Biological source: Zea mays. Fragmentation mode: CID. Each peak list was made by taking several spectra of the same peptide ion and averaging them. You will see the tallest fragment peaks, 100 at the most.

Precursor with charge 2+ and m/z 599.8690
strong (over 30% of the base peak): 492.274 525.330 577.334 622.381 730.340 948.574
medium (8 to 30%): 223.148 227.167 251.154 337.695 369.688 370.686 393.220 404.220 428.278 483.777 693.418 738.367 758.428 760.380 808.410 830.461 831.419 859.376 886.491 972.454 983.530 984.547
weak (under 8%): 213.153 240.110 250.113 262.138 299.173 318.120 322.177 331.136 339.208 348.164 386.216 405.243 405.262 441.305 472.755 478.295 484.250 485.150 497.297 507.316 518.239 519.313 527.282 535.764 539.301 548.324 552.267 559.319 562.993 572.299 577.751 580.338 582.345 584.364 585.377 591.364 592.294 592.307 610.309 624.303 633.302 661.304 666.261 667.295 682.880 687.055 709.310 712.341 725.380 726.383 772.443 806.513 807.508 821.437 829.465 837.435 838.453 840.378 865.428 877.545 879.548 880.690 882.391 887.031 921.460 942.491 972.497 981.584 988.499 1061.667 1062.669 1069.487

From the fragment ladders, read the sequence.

Precursor at m/z 599.8690 and 2+, hence neutral mass 1197.723 Da.

In the y series, reading runs from the C-terminus and begins at water plus a proton (19.018):
y ion 428.278: +409.260 = a gap, left open
y ion 525.330: +97.052 = P
y ion 622.381: +97.051 = P
y ion 693.418: +71.037 = A
y ion 806.513: +113.095 = L/I
y ion 877.545: +71.032 = A
y ion 948.574: +71.029 = A
y ion 1061.667: +113.093 = L/I
From the last y ion up to MH+: 137.06 = H

From the N-terminus, the b series, with one proton (1.007) as its origin:
b2 251.154: +250.147 = a gap that fits H + L/I (order open)
b3 322.177: +71.023 = A
b4 393.220: +71.043 = A
b6 577.334: +184.114 = a gap that fits A + L/I (order open)
b ion 981.584: +404.250 = a gap, left open
Going from the last b ion to the whole peptide (MH+ minus water): 199.14 = a gap that fits A + K (order open)

Between the cleavages of b 981.584 and y 428.278, by the precursor mass: 210.12 = a gap that fits L/I + P (order open)

Result: HLAALAPP(210.12 Da)(199.14 Da), incomplete where a mass is shown. L stands for leucine or isoleucine, which have the same mass.

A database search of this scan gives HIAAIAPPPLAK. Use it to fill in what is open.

210.12 Da is PL, whose residues add up to 210.137.
199.14 Da is AK, whose residues add up to 199.132.
Peptide mass: 1197.723 Da (calculated).

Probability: 99%
Assigned peaks:
ion	m/z
a_2	223.148
b_2	251.154
b_3	322.177
b_7^2+	337.695
b_8^2+	386.216
b_4	393.220
internal-PPPL	405.243
y_4	428.278
y_5	525.330
b_6-H2O	559.319
b_6	577.334
prec-NH3^2+	591.364
y_6	622.381
y_7	693.418
y_8	806.513
y_9	877.545
y_10	948.574
b_10	981.584
y_11	1061.667
y_11 isotope	1062.669